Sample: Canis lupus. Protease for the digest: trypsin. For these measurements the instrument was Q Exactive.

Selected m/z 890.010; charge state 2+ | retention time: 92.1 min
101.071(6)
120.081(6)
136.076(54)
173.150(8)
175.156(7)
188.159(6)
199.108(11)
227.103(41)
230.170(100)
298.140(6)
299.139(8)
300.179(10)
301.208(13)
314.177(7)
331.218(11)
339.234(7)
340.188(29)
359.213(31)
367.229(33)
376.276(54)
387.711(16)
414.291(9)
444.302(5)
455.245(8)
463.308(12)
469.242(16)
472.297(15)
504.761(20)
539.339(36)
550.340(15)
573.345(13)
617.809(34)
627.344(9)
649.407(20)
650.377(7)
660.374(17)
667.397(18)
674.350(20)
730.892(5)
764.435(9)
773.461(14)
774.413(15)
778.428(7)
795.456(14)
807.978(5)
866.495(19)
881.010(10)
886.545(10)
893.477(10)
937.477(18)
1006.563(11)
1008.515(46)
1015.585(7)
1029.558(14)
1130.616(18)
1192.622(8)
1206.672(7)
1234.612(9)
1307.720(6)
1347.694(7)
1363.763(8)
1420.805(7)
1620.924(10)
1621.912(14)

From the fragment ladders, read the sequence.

A precursor at m/z 890.010 with charge 2+ means a neutral mass of 1778.005 Da.

The y-ion series, read from the C-terminus, with a start of 19.018 (water plus a proton):
y1 376.276: +357.258 = K(+229.16)
y2 463.308: +87.032 = S
y3 550.340: +87.032 = S
y4 649.407: +99.067 = V
y5 764.435: +115.028 = D
y6 893.477: +129.042 = E
y7 1006.563: +113.086 = L/I
y9 1206.672: +200.109 = a gap that could be L/I + S, or T + V
y10 1307.720: +101.048 = T
y11 1420.805: +113.085 = L/I
Remainder from the last y ion to MH+: 358.21 = E with the terminal +229.16

b series from the N-terminal end, starting value H+ (1.007):
b1 359.213: +358.206 = E with the terminal +229.16
b2 472.297: +113.084 = L/I
b3 573.345: +101.048 = T
b4 660.374: +87.029 = S
b5 773.461: +113.087 = L/I
b6 886.545: +113.084 = L/I
b7 1015.585: +129.040 = E
b8 1130.616: +115.031 = D

We match the spectrum to (+229.16)-ELTSLLEDVSSK(+229.16), calculated mass 1778.008 Da. Note that the steps do not separate L from I.

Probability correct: 0.99
Fragment annotation:
y1: 376.276
y2: 463.308
y3: 550.340
y4: 649.407
y5: 764.435
y6: 893.477
y7: 1006.563
y9: 1206.672
y10: 1307.720
y11: 1420.805
b1: 359.213
b2: 472.297
b3: 573.345
b4: 660.374
b5: 773.461
b6: 886.545
b7: 1015.585
b8: 1130.616
a1: 331.218
a2: 444.302
parent-H2O(2+): 881.010
cleaved tag: 230.170